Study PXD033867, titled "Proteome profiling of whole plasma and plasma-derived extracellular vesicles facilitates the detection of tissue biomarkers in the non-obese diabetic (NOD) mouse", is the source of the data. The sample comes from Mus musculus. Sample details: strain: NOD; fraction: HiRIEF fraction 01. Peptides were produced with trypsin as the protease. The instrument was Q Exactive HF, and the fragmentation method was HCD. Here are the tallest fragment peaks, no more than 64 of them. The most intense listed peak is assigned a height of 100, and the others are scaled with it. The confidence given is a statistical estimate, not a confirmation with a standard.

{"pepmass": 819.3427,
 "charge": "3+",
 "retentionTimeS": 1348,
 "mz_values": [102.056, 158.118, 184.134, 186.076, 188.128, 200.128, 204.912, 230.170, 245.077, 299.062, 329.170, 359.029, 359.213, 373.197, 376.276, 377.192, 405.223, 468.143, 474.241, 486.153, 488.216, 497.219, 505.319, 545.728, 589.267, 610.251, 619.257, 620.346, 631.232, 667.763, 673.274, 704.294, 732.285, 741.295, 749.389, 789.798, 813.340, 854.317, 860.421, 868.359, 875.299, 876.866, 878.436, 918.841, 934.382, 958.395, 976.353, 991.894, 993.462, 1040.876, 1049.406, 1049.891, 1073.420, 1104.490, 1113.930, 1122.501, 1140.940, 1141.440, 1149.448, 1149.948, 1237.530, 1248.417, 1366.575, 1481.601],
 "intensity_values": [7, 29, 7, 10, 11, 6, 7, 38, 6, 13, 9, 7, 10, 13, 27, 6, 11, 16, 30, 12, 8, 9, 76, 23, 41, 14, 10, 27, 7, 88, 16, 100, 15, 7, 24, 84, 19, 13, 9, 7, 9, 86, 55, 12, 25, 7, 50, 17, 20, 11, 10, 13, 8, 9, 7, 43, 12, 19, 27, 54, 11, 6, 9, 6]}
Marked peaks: y1 +K(+229.16) (376.276) | y2 +E (505.319) | y3 +D (620.346) | y4 +E (749.389) | y5 +E (878.436) | y6 +D (993.462) | y7 +E (1122.501) | y8 +D (1237.530) | y9 +E (1366.575) | y10 +D (1481.601) | y12²⁺ +DR (876.866) | y13²⁺ +D (934.382) | y14²⁺ +D (991.894) | y15²⁺ +D (1049.406) | b1 +(+229.16)-E (359.213) | b2 +D (474.241) | b3 +D (589.267) | b4 +D (704.294) | b6²⁺ +DR (488.216) | b7²⁺ +D (545.728) | b8²⁺ +E (610.251) | b9²⁺ +D (667.763) | b10²⁺ +E (732.285) | b11²⁺ +D (789.798) | b12²⁺ +E (854.317) | b13²⁺ +E (918.841) | b14²⁺ +D (976.353) | b15²⁺ +E (1040.876) | y5-H2O (860.421) | y7-H2O (1104.490) | y12-NH3²⁺ (868.359) | b6-NH3 (958.395) | b7-NH3 (1073.420) | precursor-H2O³⁺ (813.340) | DE internal (245.077) | imm E (102.056) | intact tag (230.170)
Top hit: (+229.16)-EDDDDRDEDEDEEDEK(+229.16), 99%
Mods: a TMT 6/10/11-plex tag on the N-terminus and a TMT 6/10/11-plex tag on K16 | Theoretical neutral mass: 2455.0036 Da | Matched intensity: 75% | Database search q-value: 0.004 | Protein: Calreticulin (Calr, P14211) | Location: 386-401 | Neutral mass: 2455.006 Da